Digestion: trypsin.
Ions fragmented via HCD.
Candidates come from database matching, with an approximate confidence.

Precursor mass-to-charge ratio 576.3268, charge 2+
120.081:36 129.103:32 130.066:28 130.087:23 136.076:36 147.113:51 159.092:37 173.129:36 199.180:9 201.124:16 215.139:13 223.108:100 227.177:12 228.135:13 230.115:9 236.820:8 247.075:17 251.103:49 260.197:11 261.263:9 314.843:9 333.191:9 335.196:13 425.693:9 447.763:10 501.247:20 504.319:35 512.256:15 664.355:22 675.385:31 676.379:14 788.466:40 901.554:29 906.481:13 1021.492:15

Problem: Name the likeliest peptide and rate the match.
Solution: SYLLGNPFIK, confident, 99%

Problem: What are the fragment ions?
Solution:
- y1, 147.113
- y2, 260.197
- y4, 504.319
- y6, 675.385
- y7, 788.466
- y8, 901.554
- b2, 251.103
- y1-18, 129.103
- y1-17, 130.087
- a2, 223.108
- int. LL-28, 199.180
- int. LL, 227.177
- imm. F, 120.081
- imm. Y, 136.076

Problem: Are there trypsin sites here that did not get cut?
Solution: It has none.